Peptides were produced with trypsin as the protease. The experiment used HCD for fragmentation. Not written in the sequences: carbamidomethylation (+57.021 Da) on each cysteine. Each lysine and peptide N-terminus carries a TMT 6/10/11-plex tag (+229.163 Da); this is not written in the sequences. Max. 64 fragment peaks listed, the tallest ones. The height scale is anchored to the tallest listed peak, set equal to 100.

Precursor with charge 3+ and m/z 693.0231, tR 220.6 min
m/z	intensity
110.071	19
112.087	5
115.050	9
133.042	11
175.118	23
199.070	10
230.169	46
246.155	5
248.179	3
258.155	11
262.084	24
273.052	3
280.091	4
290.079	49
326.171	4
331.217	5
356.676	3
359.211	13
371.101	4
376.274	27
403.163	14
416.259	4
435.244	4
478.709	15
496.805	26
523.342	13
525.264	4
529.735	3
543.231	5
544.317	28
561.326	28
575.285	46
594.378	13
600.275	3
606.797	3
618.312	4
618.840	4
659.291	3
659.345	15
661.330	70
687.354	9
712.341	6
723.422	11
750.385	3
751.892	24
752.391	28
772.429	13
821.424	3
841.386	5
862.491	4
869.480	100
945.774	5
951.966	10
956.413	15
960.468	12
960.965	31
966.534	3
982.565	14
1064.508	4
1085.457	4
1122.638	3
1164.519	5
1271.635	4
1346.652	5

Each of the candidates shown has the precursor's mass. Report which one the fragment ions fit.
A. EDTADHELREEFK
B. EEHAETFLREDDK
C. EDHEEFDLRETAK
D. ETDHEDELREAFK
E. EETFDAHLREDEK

Option D. b and y ions with a match: 5 for A, 3 for B, 2 for C, 17 for D and 2 for E.

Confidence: 99%
Matched peaks: 110.071 imm. H, 112.087 imm. R-NH3, 230.169 intact tag, 331.217 a1, 356.676 b4++, 359.211 b1, 376.274 y1, 478.709 b6++, 496.805 y6++, 523.342 y2, 543.231 b7++, 561.326 y7++, 575.285 b3, 594.378 y3, 618.840 y8++, 712.341 b4, 723.422 y4, 751.892 y10++, 752.391 y10++ isotope, 841.386 b5, 862.491 y5-NH3, 956.413 b6, 1085.457 b7